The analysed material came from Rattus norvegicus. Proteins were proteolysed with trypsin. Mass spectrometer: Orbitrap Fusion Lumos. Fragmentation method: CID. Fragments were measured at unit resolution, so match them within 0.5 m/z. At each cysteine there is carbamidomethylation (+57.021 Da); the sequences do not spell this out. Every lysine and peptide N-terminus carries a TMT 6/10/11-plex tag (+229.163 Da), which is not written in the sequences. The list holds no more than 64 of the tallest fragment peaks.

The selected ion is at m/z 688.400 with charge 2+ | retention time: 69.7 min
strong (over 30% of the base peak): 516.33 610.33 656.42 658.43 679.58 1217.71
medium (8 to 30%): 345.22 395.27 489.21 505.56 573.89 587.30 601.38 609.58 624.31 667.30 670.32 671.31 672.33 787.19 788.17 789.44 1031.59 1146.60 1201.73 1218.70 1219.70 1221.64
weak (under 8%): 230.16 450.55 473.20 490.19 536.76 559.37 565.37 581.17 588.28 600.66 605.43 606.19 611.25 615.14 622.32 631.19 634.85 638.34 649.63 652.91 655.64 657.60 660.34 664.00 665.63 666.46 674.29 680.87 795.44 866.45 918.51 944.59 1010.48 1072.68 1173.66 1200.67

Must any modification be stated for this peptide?
None to report.

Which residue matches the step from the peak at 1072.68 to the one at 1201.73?
The interval measures 129.05 and matches glutamate (E), residue mass 129.04.

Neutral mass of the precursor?
It is 1374.785 Da, since (m/z − 1.00728) × 2 gives that value.

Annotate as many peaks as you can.
789.44 -> y4 | 395.27 -> y4++ | 918.51 -> y5 | 1031.59 -> y6 | 516.33 -> y6++ | 345.22 -> b1 | 587.30 -> b3 | 944.59 -> b4 | 1072.68 -> b5 | 1201.73 -> b6 | 601.38 -> b6++ | 559.37 -> a3 | 1173.66 -> a6 | 679.58 -> precursor-H2O++ | 588.28 -> b3 isotope

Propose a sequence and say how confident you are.
DLEKQER
How sure: probable

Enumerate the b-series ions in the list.
b1, b3, b4, b5 and b6.

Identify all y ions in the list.
y4, y5 and y6.

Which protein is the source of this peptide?
Hypoxia up-regulated protein 1 (Hyou1, Q63617), residues 730 to 736; the same sequence is also encoded elsewhere (other genes: 1).